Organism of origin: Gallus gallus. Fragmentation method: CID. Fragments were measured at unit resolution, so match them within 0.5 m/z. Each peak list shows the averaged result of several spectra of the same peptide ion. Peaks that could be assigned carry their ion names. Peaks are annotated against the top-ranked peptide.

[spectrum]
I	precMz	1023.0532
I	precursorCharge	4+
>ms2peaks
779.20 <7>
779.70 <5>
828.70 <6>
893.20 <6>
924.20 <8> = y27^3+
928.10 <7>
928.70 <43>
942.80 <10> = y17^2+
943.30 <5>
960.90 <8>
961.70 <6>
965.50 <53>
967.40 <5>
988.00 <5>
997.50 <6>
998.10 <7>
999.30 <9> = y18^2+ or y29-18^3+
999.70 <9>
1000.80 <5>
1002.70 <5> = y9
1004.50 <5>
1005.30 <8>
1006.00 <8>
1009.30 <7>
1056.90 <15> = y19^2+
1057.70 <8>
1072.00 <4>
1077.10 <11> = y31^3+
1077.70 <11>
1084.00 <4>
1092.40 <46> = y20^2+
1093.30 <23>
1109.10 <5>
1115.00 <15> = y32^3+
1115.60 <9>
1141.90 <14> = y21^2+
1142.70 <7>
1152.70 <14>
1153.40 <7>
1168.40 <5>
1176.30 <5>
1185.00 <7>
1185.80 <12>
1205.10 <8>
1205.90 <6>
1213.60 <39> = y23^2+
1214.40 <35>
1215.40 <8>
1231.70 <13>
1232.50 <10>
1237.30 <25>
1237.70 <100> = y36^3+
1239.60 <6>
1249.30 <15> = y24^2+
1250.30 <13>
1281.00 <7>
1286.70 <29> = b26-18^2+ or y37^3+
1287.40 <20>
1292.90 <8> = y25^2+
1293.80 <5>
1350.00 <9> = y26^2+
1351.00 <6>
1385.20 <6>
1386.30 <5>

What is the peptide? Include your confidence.
TMFPSAIISKLMANSAGSVADLVEVGIRVEGLADVIMKR
P(correct): 98%
Other possibilities: none

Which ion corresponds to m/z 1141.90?
For m/z 1141.90, the assignment is y21^2+: the last 21 residues (VADLVEVGIRVEGLADVIMKR), charge 2+.

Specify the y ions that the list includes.
y9, y17, y19, y20, y21, y23, y24, y25, y26, y27, y31, y32 and y36.

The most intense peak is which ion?
The signal at m/z 1237.70 corresponds to y36^3+, namely the last 36 residues (PSAIISKLMANSAGSVADLVEVGIRVEGLADVIMKR), charge 3+.

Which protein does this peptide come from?
Vitellogenin-2 (VTG2, P02845), residues 656 to 694.